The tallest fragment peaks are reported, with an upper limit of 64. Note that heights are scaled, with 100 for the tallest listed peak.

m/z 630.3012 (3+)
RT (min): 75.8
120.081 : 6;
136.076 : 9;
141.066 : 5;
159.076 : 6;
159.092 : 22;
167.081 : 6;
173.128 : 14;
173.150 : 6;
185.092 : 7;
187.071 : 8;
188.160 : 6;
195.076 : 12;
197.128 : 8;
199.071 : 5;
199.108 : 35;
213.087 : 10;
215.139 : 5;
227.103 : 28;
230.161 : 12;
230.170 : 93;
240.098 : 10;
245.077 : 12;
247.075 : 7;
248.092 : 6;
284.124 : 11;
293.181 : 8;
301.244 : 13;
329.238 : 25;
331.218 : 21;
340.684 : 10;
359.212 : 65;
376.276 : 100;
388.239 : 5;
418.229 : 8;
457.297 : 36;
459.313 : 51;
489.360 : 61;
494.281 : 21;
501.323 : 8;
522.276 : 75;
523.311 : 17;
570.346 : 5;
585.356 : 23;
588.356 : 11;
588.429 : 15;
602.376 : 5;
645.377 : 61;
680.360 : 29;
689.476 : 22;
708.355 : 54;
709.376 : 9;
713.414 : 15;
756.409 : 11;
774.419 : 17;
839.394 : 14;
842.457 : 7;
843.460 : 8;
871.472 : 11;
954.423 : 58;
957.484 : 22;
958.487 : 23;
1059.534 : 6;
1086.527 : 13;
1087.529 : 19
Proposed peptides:
#1 [+229.1629]-EYWMDPEGEM[+15.9949]K[+229.1629] - very strong
Formula: C78[13C]8H127N15[15N]2O26S2 | Calculated monoisotopic mass: 1887.8789 Da | Backbone bonds with an ion: 8 of 10 | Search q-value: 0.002 | Protein match: Activated RNA polymerase II transcriptional coactivator p15 (SUB1, P53999) | Precursor neutral mass: 1887.882 Da | Residues whose order the peaks leave open: P6-E7, G8-E9
Assigned peaks:
136.076 Y immonium
159.092 W immonium
230.170 intact tag
284.124 internal-PEG
331.218 a1
359.212 b1
376.276 y1
459.313 y2-CH4SO
494.281 a2
522.276 b2
523.311 y2
588.356 y3-CH4SO
645.377 y4-CH4SO
680.360 a3
708.355 b3
709.376 y4
774.419 y5-CH4SO
839.394 b4
871.472 y6-CH4SO
954.423 b5

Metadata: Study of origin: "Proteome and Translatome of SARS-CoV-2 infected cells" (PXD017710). Biological source: Homo sapiens. Protease: trypsin. For these measurements the instrument was Q Exactive HF and fragmentation was done by HCD.